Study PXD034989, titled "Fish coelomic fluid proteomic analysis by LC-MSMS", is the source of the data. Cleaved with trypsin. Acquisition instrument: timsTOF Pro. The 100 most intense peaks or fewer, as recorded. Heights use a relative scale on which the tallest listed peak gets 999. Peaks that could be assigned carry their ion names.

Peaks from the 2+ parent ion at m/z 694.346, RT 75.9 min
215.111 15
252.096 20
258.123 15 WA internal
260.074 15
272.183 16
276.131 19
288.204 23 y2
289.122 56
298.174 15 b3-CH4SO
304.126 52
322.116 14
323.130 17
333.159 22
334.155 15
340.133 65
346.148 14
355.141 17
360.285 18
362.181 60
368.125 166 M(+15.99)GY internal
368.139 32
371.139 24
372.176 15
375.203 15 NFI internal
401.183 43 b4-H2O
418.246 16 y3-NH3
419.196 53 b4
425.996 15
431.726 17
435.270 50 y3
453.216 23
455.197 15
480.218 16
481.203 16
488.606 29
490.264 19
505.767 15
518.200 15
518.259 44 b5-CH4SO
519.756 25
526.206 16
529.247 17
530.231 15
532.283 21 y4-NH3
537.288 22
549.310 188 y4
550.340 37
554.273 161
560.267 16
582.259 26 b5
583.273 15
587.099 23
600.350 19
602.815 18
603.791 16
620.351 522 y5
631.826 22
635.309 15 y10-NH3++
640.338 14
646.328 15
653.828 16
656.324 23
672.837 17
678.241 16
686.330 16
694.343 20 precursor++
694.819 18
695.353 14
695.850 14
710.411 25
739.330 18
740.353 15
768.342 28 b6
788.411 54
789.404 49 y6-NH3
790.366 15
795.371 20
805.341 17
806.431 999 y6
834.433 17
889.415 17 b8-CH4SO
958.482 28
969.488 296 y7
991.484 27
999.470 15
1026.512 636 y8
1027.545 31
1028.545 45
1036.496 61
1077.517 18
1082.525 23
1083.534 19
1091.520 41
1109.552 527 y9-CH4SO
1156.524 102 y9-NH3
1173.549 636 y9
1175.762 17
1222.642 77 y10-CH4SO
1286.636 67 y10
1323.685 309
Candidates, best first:
- TIM(+15.99)GYWANFIR - secure
Mods: oxidation on M3
Calculated mass: 1386.6754 Da
Bond coverage: 9 of 10
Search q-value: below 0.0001
Residues whose order the peaks leave open: I10-R11